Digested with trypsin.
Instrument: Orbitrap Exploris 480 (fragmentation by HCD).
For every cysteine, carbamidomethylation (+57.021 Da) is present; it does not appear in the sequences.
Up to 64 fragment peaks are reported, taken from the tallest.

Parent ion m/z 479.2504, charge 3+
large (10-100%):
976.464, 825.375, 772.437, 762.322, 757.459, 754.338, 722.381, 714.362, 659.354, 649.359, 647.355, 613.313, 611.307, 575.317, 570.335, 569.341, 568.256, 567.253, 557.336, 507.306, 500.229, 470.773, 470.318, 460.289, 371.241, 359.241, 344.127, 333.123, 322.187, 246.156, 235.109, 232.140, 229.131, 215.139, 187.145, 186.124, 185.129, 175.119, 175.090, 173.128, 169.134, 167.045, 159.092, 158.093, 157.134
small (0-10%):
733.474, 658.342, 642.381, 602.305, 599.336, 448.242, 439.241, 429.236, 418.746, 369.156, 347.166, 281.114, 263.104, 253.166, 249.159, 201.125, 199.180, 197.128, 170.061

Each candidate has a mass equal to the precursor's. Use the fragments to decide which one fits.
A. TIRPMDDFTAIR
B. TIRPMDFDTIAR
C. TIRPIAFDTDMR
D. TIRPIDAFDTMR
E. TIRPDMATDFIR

Answer: B

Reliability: very high
Peak assignments: 157.134 is internal IA-28, 158.093 is y1-17, 175.119 is y1, 185.129 is internal IA, 186.124 is b3^2+, 187.145 is a2, 197.128 is b2-18, 215.139 is b2, 229.131 is y2-17, 235.109 is internal DF-28, 246.156 is y2, 263.104 is internal DF, 344.127 is internal PMD, 359.241 is y3, 371.241 is b3, 460.289 is y4, 500.229 is internal RPMD, 575.317 is y5, 599.336 is b5, 602.305 is y10-18^2+, 611.307 is y10^2+, 714.362 is b6, 722.381 is y6, 976.464 is b8